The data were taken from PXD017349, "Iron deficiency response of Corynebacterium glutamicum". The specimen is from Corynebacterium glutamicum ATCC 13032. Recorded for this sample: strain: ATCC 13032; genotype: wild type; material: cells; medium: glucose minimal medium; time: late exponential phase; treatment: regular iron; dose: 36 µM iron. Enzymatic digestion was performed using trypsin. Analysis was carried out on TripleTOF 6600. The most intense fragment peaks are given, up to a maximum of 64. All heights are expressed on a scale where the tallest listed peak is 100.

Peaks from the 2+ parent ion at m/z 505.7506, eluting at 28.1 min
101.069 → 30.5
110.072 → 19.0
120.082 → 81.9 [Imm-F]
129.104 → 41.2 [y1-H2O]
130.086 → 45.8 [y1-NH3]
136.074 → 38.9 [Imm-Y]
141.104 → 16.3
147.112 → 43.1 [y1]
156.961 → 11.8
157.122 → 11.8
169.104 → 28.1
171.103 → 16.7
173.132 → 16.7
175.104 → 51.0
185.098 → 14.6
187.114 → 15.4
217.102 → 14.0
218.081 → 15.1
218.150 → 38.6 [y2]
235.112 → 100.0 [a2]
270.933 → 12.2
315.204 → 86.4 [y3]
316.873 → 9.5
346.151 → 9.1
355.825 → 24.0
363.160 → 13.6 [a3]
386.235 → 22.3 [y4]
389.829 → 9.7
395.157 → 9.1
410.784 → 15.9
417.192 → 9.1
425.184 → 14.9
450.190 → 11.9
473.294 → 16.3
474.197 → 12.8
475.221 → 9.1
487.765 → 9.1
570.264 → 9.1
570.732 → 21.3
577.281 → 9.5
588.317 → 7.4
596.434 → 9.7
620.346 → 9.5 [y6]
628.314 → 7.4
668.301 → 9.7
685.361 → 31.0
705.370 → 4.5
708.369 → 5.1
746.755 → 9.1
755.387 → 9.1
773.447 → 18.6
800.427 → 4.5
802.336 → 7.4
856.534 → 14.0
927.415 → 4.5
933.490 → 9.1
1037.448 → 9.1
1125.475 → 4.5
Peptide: DFQYAAPAK (0.99)
Mods: none
Formula: C47H67N11O14
Theoretical neutral mass: 1009.4869 Da
Explained intensity: 45%
Cleavages seen: 5 of 8
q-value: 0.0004
Taxon: Corynebacterium glutamicum
Neutral mass: 1009.487 Da